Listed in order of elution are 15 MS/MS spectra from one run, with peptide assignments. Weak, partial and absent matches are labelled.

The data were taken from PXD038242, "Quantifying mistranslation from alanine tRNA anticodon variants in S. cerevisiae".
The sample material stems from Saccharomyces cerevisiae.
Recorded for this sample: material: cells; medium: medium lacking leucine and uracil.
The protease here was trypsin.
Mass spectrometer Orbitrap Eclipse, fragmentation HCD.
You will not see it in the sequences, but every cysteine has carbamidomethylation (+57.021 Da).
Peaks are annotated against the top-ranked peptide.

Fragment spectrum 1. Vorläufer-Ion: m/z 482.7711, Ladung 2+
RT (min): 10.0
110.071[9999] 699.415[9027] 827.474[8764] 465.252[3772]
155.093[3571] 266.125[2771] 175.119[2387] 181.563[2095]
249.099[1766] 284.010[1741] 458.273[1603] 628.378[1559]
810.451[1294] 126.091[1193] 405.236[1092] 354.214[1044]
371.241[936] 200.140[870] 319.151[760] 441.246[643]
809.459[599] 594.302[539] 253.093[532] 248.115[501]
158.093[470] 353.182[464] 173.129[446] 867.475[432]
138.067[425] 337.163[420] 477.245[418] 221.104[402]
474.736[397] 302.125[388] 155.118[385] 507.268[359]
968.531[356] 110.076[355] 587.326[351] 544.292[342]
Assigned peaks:
mz,ion
175.119,y1
371.241,y3
458.273,y4
628.378,y5
699.415,y6
827.474,y7
266.125,b2
337.163,b3
507.268,b4
594.302,b5
158.093,y1-NH3
354.214,y3-NH3
441.246,y4-NH3
809.459,y7-H2O
810.451,y7-NH3
405.236,y7-H2O^2
248.115,b2-H2O
249.099,b2-NH3
319.151,b3-H2O
110.071,H immonium
126.091,K(ac)-NH3 immonium
Interpretation: HQAK(ac)SPVR
Assignment confidence: 99%

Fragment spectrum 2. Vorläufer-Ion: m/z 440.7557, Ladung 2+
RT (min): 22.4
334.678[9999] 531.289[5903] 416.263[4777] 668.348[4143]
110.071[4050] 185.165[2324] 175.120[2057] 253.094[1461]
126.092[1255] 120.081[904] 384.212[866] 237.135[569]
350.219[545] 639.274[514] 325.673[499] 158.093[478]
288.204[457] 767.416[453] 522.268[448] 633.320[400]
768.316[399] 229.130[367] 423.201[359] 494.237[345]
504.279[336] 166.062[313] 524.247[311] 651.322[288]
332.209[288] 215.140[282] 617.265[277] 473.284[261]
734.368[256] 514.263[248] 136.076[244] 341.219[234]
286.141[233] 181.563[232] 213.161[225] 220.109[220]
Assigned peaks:
mz,ion
175.120,y1
253.094,b2
423.201,b3
522.268,b4
158.093,y1-NH3
229.130,y2-NH3
110.071,H immonium
126.092,K(ac)-NH3 immonium
Interpretation: DHK(ac)VLAR
Assignment confidence: 70%
Other candidates: none of these (30%)

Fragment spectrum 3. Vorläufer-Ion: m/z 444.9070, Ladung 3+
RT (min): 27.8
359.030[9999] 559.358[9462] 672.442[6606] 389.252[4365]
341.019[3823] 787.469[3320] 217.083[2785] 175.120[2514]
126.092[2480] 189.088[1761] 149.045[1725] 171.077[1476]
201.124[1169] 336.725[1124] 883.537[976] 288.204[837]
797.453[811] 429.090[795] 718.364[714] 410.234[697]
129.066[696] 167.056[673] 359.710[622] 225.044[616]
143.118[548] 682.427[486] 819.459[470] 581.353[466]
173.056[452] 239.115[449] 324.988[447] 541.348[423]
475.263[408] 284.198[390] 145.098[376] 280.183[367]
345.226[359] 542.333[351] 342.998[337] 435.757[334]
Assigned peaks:
mz,ion
175.120,y1
581.353,y4
359.710,y5^2
819.459,y6
410.234,y6^2
173.056,b2
126.092,K(ac)-NH3 immonium
143.118,K(ac) immonium
Interpretation: DGDLITHK(ac)VHR
Assignment confidence: 90%

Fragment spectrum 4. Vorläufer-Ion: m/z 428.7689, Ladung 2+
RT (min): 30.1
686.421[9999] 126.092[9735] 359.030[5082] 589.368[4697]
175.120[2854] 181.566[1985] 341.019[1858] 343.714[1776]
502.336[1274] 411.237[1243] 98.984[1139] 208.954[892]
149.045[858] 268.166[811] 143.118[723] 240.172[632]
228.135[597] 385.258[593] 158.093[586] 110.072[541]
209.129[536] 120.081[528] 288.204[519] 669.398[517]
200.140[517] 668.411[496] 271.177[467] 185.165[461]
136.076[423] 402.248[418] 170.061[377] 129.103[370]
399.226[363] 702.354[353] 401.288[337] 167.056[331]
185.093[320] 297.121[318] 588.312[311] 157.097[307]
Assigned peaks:
mz,ion
175.120,y1
288.204,y2
401.288,y3
502.336,y4
589.368,y5
686.421,y6
343.714,y6^2
268.166,b2
158.093,y1-NH3
271.177,y2-NH3
668.411,y6-H2O
669.398,y6-NH3
143.118,a1
240.172,a2
157.097,internal PS-CO
185.093,internal PS
399.226,internal PSTL
126.092,K(ac)-NH3 immonium
Interpretation: K(ac)PSTLLR
Assignment confidence: 90%
Other candidates: (ac)-KPSTLLR (5%)
The peaks do not settle the modification site.

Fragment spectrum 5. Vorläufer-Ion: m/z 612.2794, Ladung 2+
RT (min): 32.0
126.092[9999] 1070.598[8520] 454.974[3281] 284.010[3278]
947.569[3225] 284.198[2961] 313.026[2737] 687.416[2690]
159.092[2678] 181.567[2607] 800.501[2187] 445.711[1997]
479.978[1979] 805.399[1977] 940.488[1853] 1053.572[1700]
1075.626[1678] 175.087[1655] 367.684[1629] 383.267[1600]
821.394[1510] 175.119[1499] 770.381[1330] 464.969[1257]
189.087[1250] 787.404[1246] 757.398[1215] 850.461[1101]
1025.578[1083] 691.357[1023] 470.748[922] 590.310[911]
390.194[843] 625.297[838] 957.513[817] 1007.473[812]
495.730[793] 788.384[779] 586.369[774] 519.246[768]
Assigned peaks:
mz,ion
175.119,y1
590.310,y4
691.357,y5
805.399,y6
1007.473,y7
495.730,y7-NH3^2
189.087,a2
126.092,K(ac)-NH3 immonium
159.092,W immonium
Interpretation: DTW(ox)NTK(ac)NMR
Assignment confidence: 85%
Other candidates: none of these (15%)

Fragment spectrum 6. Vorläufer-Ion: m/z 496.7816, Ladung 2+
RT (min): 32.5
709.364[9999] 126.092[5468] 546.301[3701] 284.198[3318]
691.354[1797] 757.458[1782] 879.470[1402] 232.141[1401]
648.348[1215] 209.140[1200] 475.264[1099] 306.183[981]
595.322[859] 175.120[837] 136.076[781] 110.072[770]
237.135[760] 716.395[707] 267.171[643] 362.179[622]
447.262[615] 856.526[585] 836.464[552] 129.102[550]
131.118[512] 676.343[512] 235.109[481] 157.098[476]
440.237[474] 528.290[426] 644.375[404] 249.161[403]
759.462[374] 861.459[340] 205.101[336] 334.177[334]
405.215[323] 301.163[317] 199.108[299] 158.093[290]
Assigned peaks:
mz,ion
175.120,y1
595.322,y5
836.464,y7
157.098,b2
158.093,y1-NH3
129.102,a2
126.092,K(ac)-NH3 immonium
Interpretation: GVAK(ac)SSFVR
Assignment confidence: 90%

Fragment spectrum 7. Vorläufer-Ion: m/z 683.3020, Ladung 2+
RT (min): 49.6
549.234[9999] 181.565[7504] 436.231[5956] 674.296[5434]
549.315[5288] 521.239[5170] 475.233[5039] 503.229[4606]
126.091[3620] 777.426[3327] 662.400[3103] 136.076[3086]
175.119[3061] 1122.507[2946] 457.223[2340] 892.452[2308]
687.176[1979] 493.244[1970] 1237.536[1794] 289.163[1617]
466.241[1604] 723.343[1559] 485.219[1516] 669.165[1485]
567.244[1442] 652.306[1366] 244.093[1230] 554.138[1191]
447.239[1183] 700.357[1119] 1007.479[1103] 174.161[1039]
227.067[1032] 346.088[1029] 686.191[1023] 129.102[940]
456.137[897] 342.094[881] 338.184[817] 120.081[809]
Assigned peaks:
mz,ion
175.119,y1
289.163,y2
436.231,y3
549.315,y4
662.400,y5
777.426,y6
892.452,y7
1007.479,y8
1122.507,y9
1237.536,y10
244.093,b2
227.067,b2-NH3
342.094,b3-NH3
456.137,b4-H2O
686.191,b6-H2O
687.176,b6-NH3
674.296,precursor-H2O^2
346.088,internal DDD
120.081,F immonium
Interpretation: QDDDDDLLFNR
Assignment confidence: 99%

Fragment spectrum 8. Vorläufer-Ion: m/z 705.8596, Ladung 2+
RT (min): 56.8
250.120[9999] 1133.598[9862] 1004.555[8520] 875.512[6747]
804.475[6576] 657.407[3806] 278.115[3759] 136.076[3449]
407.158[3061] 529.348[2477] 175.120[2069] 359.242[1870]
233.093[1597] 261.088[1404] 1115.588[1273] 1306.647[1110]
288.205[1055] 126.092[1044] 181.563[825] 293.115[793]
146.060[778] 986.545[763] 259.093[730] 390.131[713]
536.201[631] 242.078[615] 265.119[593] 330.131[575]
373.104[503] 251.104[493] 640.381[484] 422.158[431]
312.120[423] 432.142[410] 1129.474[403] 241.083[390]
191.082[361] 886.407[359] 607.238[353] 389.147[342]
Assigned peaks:
mz,ion
175.120,y1
288.205,y2
359.242,y3
529.348,y4
657.407,y5
804.475,y6
875.512,y7
1004.555,y8
1133.598,y9
278.115,b2
407.158,b3
536.201,b4
607.238,b5
640.381,y5-NH3
986.545,y8-H2O
1115.588,y9-H2O
261.088,b2-NH3
389.147,b3-H2O
390.131,b3-NH3
250.120,a2
241.083,internal EE-H2O
259.093,internal EE
265.119,internal YE-CO
293.115,internal YE
312.120,internal EEA-H2O
330.131,internal EEA
422.158,internal YEE
126.092,K(ac)-NH3 immonium
136.076,Y immonium
Interpretation: NYEEAFQK(ac)ALR
Assignment confidence: 99%

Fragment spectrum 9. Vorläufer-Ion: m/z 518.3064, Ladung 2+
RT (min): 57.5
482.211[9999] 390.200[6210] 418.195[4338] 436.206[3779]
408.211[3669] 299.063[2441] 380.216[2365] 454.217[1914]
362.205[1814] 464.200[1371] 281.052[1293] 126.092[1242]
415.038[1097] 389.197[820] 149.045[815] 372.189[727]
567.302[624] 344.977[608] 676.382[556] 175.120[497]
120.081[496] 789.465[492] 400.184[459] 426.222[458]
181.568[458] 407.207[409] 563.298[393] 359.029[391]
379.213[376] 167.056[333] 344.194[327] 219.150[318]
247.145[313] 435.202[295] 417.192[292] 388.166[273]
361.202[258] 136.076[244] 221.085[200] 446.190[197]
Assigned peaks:
mz,ion
175.120,y1
563.298,y4
676.382,y5
789.465,y6
247.145,b2
219.150,a2
120.081,F immonium
126.092,K(ac)-NH3 immonium
Interpretation: VFIIMSK(ac)R
Assignment confidence: 90%

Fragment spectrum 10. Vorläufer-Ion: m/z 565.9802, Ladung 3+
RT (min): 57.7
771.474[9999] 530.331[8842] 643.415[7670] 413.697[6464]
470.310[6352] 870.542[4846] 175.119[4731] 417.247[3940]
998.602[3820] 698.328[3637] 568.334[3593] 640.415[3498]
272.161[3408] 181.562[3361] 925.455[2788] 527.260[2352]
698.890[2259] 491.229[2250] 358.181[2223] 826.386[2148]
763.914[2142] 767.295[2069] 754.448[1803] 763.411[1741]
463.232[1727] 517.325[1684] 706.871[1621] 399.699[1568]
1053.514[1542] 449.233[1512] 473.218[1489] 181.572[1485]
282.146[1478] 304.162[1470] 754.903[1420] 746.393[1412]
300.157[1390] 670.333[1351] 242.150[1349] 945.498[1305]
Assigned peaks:
mz,ion
175.119,y1
304.162,y2
417.247,y3
530.331,y4
643.415,y5
771.474,y6
870.542,y7
998.602,y8
568.334,y9^2
698.890,y11^2
763.411,y12^2
300.157,b2
698.328,b5
826.386,b6
413.697,b6^2
925.455,b7
463.232,b7^2
1053.514,b8
527.260,b8^2
754.448,y6-NH3
754.903,y12-NH3^2
282.146,b2-H2O
272.161,a2
670.333,a5
242.150,internal QI
763.914,y12^2 iso1
Interpretation: K(ac)ENFHQVQILLER
Assignment confidence: 85%
Other candidates: (ac)-KENFHQVQILLER (10%)
The peaks do not settle the modification site.

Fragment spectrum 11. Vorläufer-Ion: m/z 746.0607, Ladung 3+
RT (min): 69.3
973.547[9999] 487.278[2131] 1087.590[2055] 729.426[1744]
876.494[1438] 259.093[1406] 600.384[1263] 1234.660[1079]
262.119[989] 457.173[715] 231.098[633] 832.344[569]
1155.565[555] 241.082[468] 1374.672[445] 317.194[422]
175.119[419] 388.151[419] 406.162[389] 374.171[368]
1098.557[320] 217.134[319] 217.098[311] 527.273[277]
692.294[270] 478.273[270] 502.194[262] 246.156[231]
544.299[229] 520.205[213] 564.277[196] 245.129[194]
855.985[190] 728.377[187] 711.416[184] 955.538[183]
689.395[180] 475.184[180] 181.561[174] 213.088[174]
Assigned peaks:
mz,ion
175.119,y1
832.344,y7
1155.565,y10
Interpretation: NALVIQSAANVPILPDDSQDR
Assignment confidence: 60%
Other candidates: none of these (40%)

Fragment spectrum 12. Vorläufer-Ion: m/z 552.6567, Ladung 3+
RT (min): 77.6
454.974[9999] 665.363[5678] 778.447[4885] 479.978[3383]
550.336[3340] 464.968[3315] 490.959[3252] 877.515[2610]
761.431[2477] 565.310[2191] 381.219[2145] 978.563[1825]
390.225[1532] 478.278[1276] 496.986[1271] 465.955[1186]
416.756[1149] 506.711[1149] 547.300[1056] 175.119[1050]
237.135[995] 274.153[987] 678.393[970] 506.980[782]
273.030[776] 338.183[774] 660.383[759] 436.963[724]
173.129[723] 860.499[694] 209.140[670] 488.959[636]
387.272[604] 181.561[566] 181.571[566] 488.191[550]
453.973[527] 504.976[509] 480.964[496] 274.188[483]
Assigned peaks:
mz,ion
175.119,y1
274.188,y2
387.272,y3
550.336,y4
665.363,y5
778.447,y6
877.515,y7
978.563,y8
237.135,b2
478.278,b4
565.310,b5
678.393,b6
390.225,b7^2
547.300,b5-H2O
274.153,b5-H2O^2
660.383,b6-H2O
761.431,b7-H2O
381.219,b7-H2O^2
860.499,b8-H2O
209.140,a2
Interpretation: HVAK(ac)SLTVLDYLVR
Assignment confidence: 99%

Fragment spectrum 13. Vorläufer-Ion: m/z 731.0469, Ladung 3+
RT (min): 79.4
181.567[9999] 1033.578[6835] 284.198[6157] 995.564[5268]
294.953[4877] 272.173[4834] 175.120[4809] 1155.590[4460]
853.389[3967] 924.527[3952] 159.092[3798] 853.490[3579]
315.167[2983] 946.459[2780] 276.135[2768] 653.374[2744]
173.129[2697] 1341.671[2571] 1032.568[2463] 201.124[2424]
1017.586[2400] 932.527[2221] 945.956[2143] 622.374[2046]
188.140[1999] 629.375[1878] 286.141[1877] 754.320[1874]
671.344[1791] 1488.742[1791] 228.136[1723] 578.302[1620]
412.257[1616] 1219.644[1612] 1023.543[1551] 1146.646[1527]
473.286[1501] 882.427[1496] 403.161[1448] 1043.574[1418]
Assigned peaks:
mz,ion
175.120,y1
653.374,y5
853.490,y7
924.527,y8
995.564,y9
1155.590,y10
578.302,y10^2
1341.671,y11
671.344,y11^2
1488.742,y12
284.198,b2
412.257,b3
945.956,y15-NH3^2
159.092,W immonium
946.459,y15-NH3^2 iso1
Interpretation: LK(ac)QQYFWCAASLHDILR
Assignment confidence: 99%

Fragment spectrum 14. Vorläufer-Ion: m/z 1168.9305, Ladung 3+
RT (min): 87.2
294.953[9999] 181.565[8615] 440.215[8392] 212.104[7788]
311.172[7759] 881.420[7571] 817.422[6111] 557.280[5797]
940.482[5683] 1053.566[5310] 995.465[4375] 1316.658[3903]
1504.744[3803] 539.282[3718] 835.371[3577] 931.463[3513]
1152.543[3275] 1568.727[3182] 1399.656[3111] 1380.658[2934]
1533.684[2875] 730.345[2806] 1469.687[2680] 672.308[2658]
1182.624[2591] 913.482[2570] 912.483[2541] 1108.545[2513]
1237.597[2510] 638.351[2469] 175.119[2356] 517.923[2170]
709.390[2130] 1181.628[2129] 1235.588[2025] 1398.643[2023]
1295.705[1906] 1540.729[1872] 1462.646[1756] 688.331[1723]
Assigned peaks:
mz,ion
175.119,y1
881.420,y6
995.465,y7
1108.545,y8
1380.658,y12
1568.727,y14
730.345,b7
940.482,b9
1053.566,b10
1181.628,b11
817.422,y6-CH4SO
931.463,y7-CH4SO
1316.658,y12-CH4SO
1504.744,y14-CH4SO
912.483,a9
913.482,a9 iso1
1182.624,b11 iso1
Interpretation: LPATEMSPLIQLSVGSQAISTGSGALNPEYM(ox)K(ac)R
Assignment confidence: 90%

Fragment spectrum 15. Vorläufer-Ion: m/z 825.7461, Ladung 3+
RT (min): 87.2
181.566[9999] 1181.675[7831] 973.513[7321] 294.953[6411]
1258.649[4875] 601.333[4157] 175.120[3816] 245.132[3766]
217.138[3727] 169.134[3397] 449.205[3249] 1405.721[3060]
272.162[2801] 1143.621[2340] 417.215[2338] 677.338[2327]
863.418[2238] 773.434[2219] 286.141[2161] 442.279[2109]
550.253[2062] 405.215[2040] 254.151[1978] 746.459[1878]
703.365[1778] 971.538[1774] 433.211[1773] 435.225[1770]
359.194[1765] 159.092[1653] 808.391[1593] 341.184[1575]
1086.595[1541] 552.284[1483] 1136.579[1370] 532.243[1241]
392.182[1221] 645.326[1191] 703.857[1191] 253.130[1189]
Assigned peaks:
mz,ion
175.120,y1
746.459,y6
1136.579,y9
677.338,b6
863.418,b7
971.538,y8-H2O
159.092,W immonium
Interpretation: HQLPSNWIEAYM(ox)ENPFTLIR
Assignment confidence: 90%